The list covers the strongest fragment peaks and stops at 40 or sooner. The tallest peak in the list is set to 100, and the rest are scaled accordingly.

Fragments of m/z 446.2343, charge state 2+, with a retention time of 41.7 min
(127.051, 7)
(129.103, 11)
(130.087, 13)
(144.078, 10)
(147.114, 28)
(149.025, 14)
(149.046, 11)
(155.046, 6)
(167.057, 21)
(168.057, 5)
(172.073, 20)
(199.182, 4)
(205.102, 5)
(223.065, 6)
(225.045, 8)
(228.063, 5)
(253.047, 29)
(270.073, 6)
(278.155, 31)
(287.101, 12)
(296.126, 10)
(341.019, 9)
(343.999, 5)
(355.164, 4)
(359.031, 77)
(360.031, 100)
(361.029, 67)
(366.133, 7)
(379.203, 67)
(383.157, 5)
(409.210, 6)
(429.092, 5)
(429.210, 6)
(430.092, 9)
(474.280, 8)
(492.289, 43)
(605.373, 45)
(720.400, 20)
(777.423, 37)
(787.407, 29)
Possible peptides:
  NGDLLTMK 99%
Chemical formula: C37H66N10O13S
Monoisotopic mass: 890.4532 Da
Precursor mass error: +1.0 ppm
Cleavages seen: 7 of 7
Protein's organism: Homo sapiens
Order not fixed by the main ion series: none
Assigned peaks: 147.114: y1, 278.155: y2, 379.203: y3, 492.289: y4, 605.373: y5, 720.400: y6, 777.423: y7, 172.073: b2, 287.101: b3, 129.103: y1-H2O, 130.087: y1-NH3, 474.280: y4-H2O, 155.046: b2-NH3, 270.073: b3-NH3, 383.157: b4-NH3, 144.078: a2

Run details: Source species: Homo sapiens. Protease: trypsin. Fragmentation technique: HCD.